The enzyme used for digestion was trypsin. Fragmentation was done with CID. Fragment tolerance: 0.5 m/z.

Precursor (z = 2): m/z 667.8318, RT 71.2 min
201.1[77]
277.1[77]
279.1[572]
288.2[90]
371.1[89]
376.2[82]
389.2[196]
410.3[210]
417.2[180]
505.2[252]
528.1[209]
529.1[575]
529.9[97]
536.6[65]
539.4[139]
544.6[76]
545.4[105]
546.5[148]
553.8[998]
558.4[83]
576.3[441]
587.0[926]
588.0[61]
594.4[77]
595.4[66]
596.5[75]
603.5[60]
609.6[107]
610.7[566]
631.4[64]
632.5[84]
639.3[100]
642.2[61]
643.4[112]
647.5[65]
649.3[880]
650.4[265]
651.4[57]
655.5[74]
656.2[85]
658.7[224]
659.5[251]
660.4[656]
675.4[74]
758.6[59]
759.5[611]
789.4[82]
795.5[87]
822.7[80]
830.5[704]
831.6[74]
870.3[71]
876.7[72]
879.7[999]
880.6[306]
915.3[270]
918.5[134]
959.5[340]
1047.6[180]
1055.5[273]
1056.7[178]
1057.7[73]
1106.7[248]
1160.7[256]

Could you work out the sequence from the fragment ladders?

The precursor ion at m/z 667.8318 carries charge 2+, so its neutral mass is 1333.649 Da.

Beginning at water plus a proton (19.018), read the y ions from the C-terminus:
y2 288.2: +269.2 = a mass that would fit L/I + R
y3 417.2: +129.0 = E
y4 546.5: +129.3 = E
y5 660.4: +113.9 = N
y6 759.5: +99.1 = V
y7 830.5: +71.0 = A
y8 959.5: +129.0 = E
y9 1106.7: +147.2 = F
Last y ion to MH+: 228.0 = a mass that would fit D + L/I, or E + V, or M + P, or N + N

Take a proton (1.007) as the start and read the b series from the N-terminus:
b(n) 376.2: +375.2 = an open gap
b(n) 505.2: +129.0 = E
b(n) 576.3: +71.1 = A
b(n) 675.4: +99.1 = V
b(n) 789.4: +114.0 = N
b(n) 918.5: +129.1 = E
b(n) 1047.6: +129.1 = E
b(n) 1160.7: +113.1 = L/I
How far from the last b ion to MH+ minus water? 155.9 = R

These steps get as far as (228.0 Da)FEAVNEELR, leaving the gaps open. L stands for leucine or isoleucine, which have the same mass.

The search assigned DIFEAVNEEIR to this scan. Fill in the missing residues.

- DI: calculated 228.111, observed 228.0
The peptide's calculated mass is 1333.651 Da.

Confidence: confident
Peak identities:
y2 +IR 288.2
y3 +E 417.2
y4 +E 546.5
y5 +N 660.4
y6 +V 759.5
y7 +A 830.5
y8 +E 959.5
y9 +F 1106.7
y9++ 553.8
y10++ +I 610.7
b3 +DIF 376.2
b4 +E 505.2
b5 +A 576.3
b6 +V 675.4
b7 +N 789.4
b8 +E 918.5
b9 +E 1047.6
b10 +I 1160.7
y5-NH3 643.4
b5-H2O 558.4
a2 201.1
y7 iso1 831.6